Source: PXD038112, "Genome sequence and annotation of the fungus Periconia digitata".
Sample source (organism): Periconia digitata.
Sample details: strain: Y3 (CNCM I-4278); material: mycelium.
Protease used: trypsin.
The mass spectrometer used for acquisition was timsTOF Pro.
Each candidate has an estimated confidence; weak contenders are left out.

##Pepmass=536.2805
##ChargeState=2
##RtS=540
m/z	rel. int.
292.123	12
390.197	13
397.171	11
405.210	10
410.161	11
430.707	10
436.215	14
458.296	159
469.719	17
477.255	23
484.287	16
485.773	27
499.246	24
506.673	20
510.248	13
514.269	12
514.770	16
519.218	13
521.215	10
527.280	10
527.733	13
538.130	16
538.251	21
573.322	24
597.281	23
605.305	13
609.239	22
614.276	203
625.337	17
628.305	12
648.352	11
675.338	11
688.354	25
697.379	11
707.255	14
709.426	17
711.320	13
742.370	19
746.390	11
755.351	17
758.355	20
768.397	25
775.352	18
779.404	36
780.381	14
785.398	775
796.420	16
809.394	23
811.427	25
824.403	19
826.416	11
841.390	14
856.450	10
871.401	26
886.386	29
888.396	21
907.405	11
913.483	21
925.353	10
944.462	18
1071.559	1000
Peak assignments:
m/z 458.296: y4
m/z 573.322: y5 +D
m/z 688.354: y6 +D
m/z 785.398: y7 +P
m/z 913.483: y8 +K
m/z 485.773: y9^2+ +G
m/z 499.246: b5
m/z 614.276: b6 +D
m/z 711.320: b7 +P
m/z 824.403: b8 +L
m/z 477.255: y9-NH3^2+
m/z 796.420: a8
m/z 527.280: precursor-H2O^2+
m/z 1071.559: precursor
m/z 538.251: int PDDPL
Possible sequences:
1. TGKPDDPLTK - 0.99
Mods: none
Theoretical neutral mass: 1070.5608 Da
Error: -13.4 ppm
Share of listed intensity explained: 76%
Cleavages seen: 8 of 9
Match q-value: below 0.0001
From protein: Nucleoporin NSP1 (PDIGIT_LOCUS12874, A0A9W4XVQ8)
Location: 603-612
Species: Periconia digitata